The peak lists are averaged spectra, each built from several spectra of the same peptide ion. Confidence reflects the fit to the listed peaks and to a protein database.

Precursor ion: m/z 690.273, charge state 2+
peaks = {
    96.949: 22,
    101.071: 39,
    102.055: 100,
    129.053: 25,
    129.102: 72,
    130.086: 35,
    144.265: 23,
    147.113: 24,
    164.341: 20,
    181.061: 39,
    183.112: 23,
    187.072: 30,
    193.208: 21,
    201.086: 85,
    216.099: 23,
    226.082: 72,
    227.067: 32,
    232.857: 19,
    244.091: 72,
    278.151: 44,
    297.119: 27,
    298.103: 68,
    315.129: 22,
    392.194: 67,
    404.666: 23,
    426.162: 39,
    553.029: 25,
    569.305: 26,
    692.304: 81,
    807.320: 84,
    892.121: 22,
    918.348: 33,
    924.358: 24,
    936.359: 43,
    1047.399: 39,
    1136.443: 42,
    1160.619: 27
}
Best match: QDAEEDGNENMK
Conf.: 99%
Modified residues: none | Theoretical neutral mass: 1378.5307 Da | Share of listed intensity explained: 78% | Bonds covered: 8 of 11 | Source protein: Mixed lineage kinase domain-like protein (Mlkl, Q9D2Y4) | Location: 138-149 | Protein's organism: Mus musculus
Matched peaks:
mz,ion
101.071,a1
102.055,E immonium
129.102,y1-H2O
130.086,y1-NH3
147.113,y1
187.072,internal-DA
201.086,internal-AE
216.099,a2
226.082,b2-H2O
227.067,b2-NH3
244.091,b2
278.151,y2
297.119,b3-H2O
298.103,b3-NH3
315.129,b3
392.194,y3
426.162,b4-H2O
692.304,y6
807.320,y7
918.348,y8-H2O
936.359,y8
1047.399,y9-H2O
1136.443,y10

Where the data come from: In terms of species, the sample is from Mus musculus. Fragmentation: HCD.